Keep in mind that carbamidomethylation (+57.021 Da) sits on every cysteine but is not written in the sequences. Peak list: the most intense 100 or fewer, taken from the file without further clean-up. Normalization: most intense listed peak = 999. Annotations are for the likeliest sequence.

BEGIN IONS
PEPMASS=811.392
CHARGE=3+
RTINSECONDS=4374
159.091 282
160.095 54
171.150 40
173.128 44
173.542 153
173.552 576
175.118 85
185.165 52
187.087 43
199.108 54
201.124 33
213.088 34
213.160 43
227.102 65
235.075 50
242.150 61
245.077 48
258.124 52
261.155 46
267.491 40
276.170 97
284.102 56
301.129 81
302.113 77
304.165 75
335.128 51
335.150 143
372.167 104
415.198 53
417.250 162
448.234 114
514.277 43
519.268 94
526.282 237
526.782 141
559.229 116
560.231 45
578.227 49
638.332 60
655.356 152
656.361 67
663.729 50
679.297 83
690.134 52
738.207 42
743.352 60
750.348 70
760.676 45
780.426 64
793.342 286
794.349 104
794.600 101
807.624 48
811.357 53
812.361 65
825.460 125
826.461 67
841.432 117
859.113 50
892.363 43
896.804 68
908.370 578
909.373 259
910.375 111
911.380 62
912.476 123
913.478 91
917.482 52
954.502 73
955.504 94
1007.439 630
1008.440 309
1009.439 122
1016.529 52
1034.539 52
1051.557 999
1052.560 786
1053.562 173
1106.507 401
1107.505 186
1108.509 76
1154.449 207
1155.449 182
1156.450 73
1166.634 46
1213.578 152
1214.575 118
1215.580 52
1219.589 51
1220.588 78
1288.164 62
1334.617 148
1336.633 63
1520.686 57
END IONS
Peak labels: y1 +R = 175.12, y2 +C = 335.15, y3 +I = 448.23, y4 +A = 519.27, y5 +C = 679.30, y6 +N = 793.34, y7 +D = 908.37, y8 +V = 1007.44, y9 +V = 1106.51, y10 +I = 1219.59, y11 +D = 1334.62, y12 +W = 1520.69, b2 +WN = 301.13, b3 +A = 372.17, b6 +VAL = 655.36, b7 +W = 841.43, b8 +A = 912.48, b10 +WD = 1213.58, b2-NH3 = 284.10, b6-NH3 = 638.33, int. IV-CO = 185.17, int. IV = 213.16, int. AVA = 242.15, int. WA = 258.12, int. WD = 302.11, int. WDI = 415.20, int. WAWD = 559.23, imm(W) = 159.09, imm(W) iso1 = 160.10, int. WAWD iso1 = 560.23, b6 iso1 = 656.36, y6 iso1 = 794.35, y7 iso1 = 909.37, y7 iso2 = 910.38, y7 iso3 = 911.38, b8 iso1 = 913.48, y8 iso1 = 1008.44, y8 iso2 = 1009.44, y9 iso1 = 1107.51, y9 iso2 = 1108.51, b10 iso1 = 1214.58, b10 iso2 = 1215.58
First choice: WNAVALWAWDIVVDNCAICR
Match probability: 0.99
Modified residues: only the fixed ones
Elemental formula: C110H162N30O29S2
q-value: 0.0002
Organism: Mus musculus
Measured neutral mass: 2431.154 Da

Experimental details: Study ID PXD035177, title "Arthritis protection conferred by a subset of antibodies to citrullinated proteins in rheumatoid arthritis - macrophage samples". The sample originates from Mus musculus. Sample conditions: material: macrophage protein extract; treatment: LPS stimulation overnight; dose: 500 ng/ml LPS; extract: immunoprecipitation with biotinylated monoclonal antibody. The peptides result from digestion with trypsin. Mass spectrometer: Orbitrap Fusion Lumos. Fragmentation method: HCD.